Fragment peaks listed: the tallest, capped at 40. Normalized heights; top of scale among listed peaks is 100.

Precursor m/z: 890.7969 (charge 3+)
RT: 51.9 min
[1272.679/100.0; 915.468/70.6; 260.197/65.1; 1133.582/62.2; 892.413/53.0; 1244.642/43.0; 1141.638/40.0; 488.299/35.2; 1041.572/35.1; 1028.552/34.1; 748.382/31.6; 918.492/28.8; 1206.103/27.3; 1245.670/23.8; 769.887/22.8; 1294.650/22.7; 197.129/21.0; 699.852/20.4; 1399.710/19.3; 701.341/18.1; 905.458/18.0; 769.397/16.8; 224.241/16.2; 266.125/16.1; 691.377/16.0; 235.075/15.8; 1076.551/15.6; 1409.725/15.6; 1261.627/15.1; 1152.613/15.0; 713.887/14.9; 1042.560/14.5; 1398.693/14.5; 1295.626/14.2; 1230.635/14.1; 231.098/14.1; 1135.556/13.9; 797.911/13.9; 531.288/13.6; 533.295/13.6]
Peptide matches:
  RFALPNTDILMHQGSAGLGGTASDIK (99%)
Mods: none | Calculated mass: 2669.3595 Da | Intensity explained: 61% | Source protein: ATP-dependent Clp protease proteolytic subunit (clpP, A0ABY6IHH4) | Protein positions: 109-134 | Neutral mass: 2669.369 Da
Peak identities: 1272.679 (b11), 915.468 (b8), 260.197 (y2), 1133.582 (y13), 1141.638 (b10), 488.299 (b4), 1028.552 (b9), 748.382 (y8), 918.492 (y10), 1206.103 (b24^2), 699.852 (y15^2), 905.458 (b17^2), 769.397 (b13^2), 266.125 (int. HQ), 1076.551 (y12), 1409.725 (b12), 1261.627 (y14), 1398.693 (y15), 797.911 (b14^2), 533.295 (y5)

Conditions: Organism: Streptomyces peucetius subsp. caesius. Biomass lysed in SDS buffer, chloroform-methanol precipitation, RapiGest, DTT/iodoacetamide, trypsin digestion, StageTip C18 desalting; nanoLC (HSS T3 C18) on Q Exactive HF, positive DDA, MaxQuant LFQ. The sample was digested using trypsin. Mass spectrometer: Q Exactive HF. Fragmentation method: HCD.